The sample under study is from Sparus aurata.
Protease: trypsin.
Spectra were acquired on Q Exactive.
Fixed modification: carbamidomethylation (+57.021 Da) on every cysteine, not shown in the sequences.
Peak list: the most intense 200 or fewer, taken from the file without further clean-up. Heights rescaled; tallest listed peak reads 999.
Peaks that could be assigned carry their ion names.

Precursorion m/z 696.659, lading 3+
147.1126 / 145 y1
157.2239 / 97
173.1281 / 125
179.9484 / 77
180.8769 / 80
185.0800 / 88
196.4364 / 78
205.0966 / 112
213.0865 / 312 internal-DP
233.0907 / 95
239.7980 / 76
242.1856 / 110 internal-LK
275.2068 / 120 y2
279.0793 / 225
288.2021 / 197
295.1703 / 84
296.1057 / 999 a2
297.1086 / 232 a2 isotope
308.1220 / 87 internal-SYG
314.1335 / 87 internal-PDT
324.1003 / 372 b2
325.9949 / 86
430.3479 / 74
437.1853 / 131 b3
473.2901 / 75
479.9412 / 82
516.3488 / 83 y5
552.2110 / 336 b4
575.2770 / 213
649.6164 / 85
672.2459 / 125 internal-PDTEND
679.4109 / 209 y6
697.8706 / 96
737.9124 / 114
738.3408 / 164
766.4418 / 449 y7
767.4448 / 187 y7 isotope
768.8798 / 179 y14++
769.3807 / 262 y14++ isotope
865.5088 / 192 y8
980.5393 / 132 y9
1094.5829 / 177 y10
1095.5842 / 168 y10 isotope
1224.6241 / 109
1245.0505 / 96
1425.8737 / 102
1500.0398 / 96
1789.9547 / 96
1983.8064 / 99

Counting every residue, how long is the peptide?
Length: 18 residues.

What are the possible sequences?
#1 CYLDPDTENDVSYGALKK [0.99]

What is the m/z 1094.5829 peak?
The m/z 1094.5829 peak is y10, meaning the last 10 residues (NDVSYGALKK), charge 1+.